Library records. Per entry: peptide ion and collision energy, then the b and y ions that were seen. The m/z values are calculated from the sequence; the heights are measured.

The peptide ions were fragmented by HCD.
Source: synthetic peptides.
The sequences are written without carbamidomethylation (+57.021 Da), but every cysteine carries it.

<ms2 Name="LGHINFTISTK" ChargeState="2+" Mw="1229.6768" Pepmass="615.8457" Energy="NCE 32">
<mz>147.1128 171.1128 248.1605 308.1717 335.1925 392.2110 421.2558 448.2766 530.7929 535.2987 549.3243 559.3036 682.3671 696.3926 783.4148 810.4356 896.4988 923.5197 983.5309 1084.5786 1117.6000</mz>
<intensity>250 30 240 999 410 20 170 110 979 90 120 440 90 150 120 659 70 549 40 10 40</intensity>
<annotation>"y1+" "b2+" "y2+" "b3+" "y3+" "b7++" "b4+" "y4+" "y9++" "b5+" "y5+" "y10++" "b6+" "y6+" "b7+" "y7+" "b8+" "y8+" "b9+" "b10+" "y10+"</annotation>
</ms2>

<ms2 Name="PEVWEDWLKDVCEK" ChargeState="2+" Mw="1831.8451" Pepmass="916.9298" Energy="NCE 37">
<mz>147.1128 227.1026 276.1554 326.1711 436.1860 512.2504 535.2545 641.2930 650.2814 754.3480 756.3199 778.3763 891.4604 1055.4833 1077.5398 1192.5667 1321.6093 1507.6886</mz>
<intensity>50 999 60 350 190 50 140 50 160 10 60 160 80 10 70 40 30 30</intensity>
<annotation>"y1+" "b2+" "y2+" "b3+" "y3+" "b4+" "y4+" "b5+" "y5+" "y11++" "b6+" "y6+" "y7+" "b8+" "y8+" "y9+" "y10+" "y11+"</annotation>
</ms2>

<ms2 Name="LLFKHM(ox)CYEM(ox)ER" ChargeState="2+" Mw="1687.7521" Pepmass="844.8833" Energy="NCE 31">
<mz>175.1190 227.1754 304.1616 374.2438 451.1969 502.3388 580.2396 594.2175 639.3977 658.2650 731.7993 743.3029 786.4331 788.3412 903.3335 1050.3689 1109.5271 1187.4279 1315.5228 1462.5912</mz>
<intensity>310 999 52 258 207 138 86 603 103 465 672 172 103 224 465 448 52 706 52 69</intensity>
<annotation>"y1+" "b2+" "y2+" "b3+" "y3+" "b4+" "y4+" "y8++" "b5+" "y9++" "y10++" "y5+" "b6+" "y11++" "y6+" "y7+" "b8+" "y8+" "y9+" "y10+"</annotation>
</ms2>

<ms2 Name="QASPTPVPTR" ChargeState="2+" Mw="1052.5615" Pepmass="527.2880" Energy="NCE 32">
<mz>175.1190 200.1030 285.1739 287.1350 335.6978 373.2194 384.2242 427.7402 472.2878 569.3406 670.3882 767.4410 854.4730 925.5101</mz>
<intensity>60 300 120 150 30 400 110 20 50 999 160 939 699 80</intensity>
<annotation>"y1+" "b2+" "y5++" "b3+" "y6++" "y3+" "y7++" "y8++" "y4+" "y5+" "y6+" "y7+" "y8+" "y9+"</annotation>
</ms2>

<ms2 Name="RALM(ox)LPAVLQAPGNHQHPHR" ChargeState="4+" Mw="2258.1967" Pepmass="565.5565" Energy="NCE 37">
<mz>175.1190 244.6361 301.1782 312.1779 341.2296 349.7045 360.5129 385.2231 406.2072 409.2306 434.7573 463.2286 488.2650 491.7393 540.2657 546.2896 575.7843 601.3490 639.8136 674.3481 696.3556 745.8898 769.4389 781.4084 811.4070 868.5073 981.5914 982.4714 1079.5242 1150.5613</mz>
<intensity>340 140 90 60 150 150 100 60 70 699 40 80 360 120 999 330 310 579 50 190 170 40 649 40 130 529 100 50 360 110</intensity>
<annotation>"y1+" "b4++" "b5++" "y2+" "b3+" "b6++" "y9+++" "b7++" "y6++" "y3+" "b8++" "y7++" "b4+" "y8++" "y9++" "y4+" "y10++" "b5+" "y11++" "y5+" "y12++" "y13++" "b7+" "y14++" "y6+" "b8+" "b9+" "y8+" "y9+" "y10+"</annotation>
</ms2>

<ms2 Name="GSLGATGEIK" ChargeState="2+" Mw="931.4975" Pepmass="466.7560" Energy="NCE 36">
<mz>145.0608 147.1128 258.1448 260.1969 389.2395 446.2609 547.3086 618.3457 675.3672 788.4512</mz>
<intensity>80 160 30 360 30 170 290 190 999 100</intensity>
<annotation>"b2+" "y1+" "b3+" "y2+" "y3+" "y4+" "y5+" "y6+" "y7+" "y8+"</annotation>
</ms2>

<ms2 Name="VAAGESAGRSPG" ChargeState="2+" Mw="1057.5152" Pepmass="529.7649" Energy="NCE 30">
<mz>171.1128 173.0921 242.1499 260.1241 299.1714 444.7121 473.2467 544.2838 631.3158 760.3584 799.4057 817.3799 886.4377 888.4170</mz>
<intensity>609 190 180 70 80 90 310 290 729 200 40 569 90 999</intensity>
<annotation>"b2+" "y2+" "b3+" "y3+" "b4+" "y10++" "y5+" "y6+" "y7+" "y8+" "b9+" "y9+" "b10+" "y10+"</annotation>
</ms2>

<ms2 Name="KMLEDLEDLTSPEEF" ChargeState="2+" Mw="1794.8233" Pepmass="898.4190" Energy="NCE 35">
<mz>166.0863 260.1427 295.1288 373.2268 424.1714 487.7286 502.2694 521.2242 594.7945 608.2562 617.2963 638.3105 730.3804 859.4230 974.4500 1087.5339 1188.5817 1275.6136</mz>
<intensity>430 30 160 100 70 40 110 999 20 200 160 10 160 170 330 180 90 120</intensity>
<annotation>"y1+" "b2+" "y2+" "b3+" "y3+" "b8++" "b4+" "y4+" "b10++" "y5+" "b5+" "b11++" "b6+" "b7+" "b8+" "b9+" "b10+" "b11+"</annotation>
</ms2>